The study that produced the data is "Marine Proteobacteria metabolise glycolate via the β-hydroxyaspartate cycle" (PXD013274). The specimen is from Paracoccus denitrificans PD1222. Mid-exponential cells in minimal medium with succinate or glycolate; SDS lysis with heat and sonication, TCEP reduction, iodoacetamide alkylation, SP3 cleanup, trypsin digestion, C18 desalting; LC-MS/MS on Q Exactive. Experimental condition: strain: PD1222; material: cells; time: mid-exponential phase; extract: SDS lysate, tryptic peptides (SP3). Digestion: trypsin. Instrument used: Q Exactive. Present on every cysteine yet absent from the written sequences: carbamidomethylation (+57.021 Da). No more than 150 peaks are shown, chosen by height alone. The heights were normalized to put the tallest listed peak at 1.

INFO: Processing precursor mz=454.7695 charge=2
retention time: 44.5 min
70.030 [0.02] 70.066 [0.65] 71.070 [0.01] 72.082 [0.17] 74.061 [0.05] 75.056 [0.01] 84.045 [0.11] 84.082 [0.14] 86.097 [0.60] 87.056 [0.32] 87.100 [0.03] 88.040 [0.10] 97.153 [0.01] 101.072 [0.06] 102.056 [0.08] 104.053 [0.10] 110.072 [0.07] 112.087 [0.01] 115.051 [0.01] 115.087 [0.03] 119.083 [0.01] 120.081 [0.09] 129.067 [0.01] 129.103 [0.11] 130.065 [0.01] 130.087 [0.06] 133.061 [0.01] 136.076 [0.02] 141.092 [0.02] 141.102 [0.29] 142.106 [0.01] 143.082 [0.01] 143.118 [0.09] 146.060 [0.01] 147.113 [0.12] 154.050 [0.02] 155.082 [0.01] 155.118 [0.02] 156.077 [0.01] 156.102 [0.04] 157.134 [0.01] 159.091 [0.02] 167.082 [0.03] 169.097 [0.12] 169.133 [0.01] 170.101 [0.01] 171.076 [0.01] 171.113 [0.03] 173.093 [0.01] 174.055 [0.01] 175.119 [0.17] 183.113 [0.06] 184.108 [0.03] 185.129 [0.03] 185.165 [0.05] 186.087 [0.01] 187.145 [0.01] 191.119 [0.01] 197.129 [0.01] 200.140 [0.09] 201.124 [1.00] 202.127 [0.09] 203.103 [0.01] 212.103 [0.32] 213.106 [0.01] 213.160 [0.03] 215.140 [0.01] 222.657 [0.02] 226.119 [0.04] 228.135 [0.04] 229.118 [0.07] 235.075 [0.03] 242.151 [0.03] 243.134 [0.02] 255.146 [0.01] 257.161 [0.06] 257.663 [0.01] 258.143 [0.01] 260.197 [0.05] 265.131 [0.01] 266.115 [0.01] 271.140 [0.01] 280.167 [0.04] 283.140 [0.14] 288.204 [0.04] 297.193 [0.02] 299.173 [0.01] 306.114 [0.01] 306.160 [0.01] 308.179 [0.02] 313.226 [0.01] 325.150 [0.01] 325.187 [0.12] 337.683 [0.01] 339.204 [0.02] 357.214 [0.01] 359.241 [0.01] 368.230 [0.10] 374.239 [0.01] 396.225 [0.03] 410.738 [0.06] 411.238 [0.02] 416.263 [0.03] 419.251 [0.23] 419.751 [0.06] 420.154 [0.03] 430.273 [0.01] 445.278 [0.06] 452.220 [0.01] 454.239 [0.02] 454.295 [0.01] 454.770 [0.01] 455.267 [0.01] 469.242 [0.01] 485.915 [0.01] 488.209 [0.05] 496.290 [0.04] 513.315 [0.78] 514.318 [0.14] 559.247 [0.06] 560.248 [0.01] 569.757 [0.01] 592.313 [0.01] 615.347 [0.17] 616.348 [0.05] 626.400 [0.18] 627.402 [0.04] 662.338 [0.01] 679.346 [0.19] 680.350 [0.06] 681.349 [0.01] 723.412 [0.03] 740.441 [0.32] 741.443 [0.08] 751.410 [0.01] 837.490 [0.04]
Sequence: APNLPQLR
Confidence in the match: confident
Not ruled out: none found
Mass error: +0.5 ppm | Cleavages seen: 7 of 7 | Protein: sn-glycerol-3-phosphate-binding periplasmic protein UgpB (Pden_4190, A1B9R0) | Protein positions: 386-393 | Taxon: Paracoccus denitrificans | Observed mass: 907.524 Da
Fragment assignments: 175.119 y1, 288.204 y2, 416.263 y3, 513.315 y4, 257.161 y4^2, 626.400 y5, 740.441 y6, 837.490 y7, 419.251 y7^2, 169.097 b2, 283.140 b3, 396.225 b4, 496.290 y4-NH3, 723.412 y6-NH3, 410.738 y7-NH3^2, 265.131 b3-H2O, 266.115 b3-NH3, 141.102 a2, 255.146 a3, 368.230 a4, 454.770 prec^2, 184.108 int. PN-CO, 200.140 int. NL-CO, 212.103 int. PN, 226.119 int. PQ, 228.135 int. NL, 242.151 int. QL, 325.187 int. PNL, 339.204 int. LPQ, 70.066 P immonium, 84.045 Q-NH3 immonium, 86.097 L/I immonium, 87.056 N immonium, 101.072 Q immonium, 112.087 R-NH3 immonium, 71.070 P immonium M+1, 87.100 L/I immonium M+1, 142.106 a2 M+1, 170.101 b2 M+1, 213.106 int. PN M+1, 257.663 y4^2 M+1, 411.238 y7-NH3^2 M+1, 419.751 y7^2 M+1, 514.318 y4 M+1, 627.402 y5 M+1, 741.443 y6 M+1